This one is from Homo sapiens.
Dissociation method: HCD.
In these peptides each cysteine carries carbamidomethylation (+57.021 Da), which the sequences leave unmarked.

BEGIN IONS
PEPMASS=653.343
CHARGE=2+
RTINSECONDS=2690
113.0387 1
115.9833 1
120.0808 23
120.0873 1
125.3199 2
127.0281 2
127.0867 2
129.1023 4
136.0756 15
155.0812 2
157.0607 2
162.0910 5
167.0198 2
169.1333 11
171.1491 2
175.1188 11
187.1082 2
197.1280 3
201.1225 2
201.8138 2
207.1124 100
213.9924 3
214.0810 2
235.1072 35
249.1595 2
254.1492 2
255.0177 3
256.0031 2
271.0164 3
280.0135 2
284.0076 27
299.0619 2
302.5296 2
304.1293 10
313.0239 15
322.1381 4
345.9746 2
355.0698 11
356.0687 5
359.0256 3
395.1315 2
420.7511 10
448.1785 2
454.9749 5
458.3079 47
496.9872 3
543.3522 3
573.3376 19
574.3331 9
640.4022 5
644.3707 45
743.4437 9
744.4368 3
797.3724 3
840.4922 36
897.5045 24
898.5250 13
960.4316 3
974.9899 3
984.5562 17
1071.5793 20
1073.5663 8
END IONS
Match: SFSSGPVADGIIR [99%]
Formula: C57H92N16O19
Monoisotopic mass: 1304.6725 Da
Backbone bonds with an ion: 9 of 12
Taxon: Homo sapiens
Stretches of unproven order: S1-F2, G10-I12
Peak labels: 175.1188 y1, 458.3079 y4, 573.3376 y5, 644.3707 y6, 743.4437 y7, 840.4922 y8, 420.7511 y8²⁺, 897.5045 y9, 984.5562 y10, 1071.5793 y11, 235.1072 b2, 322.1381 b3, 304.1293 b3-H2O, 448.1785 b5-H2O, 207.1124 a2, 127.0867 int(GP-CO), 155.0812 int(GP), 169.1333 int(PV-CO), 197.1280 int(PV), 254.1492 int(GPV), 120.0808 imm F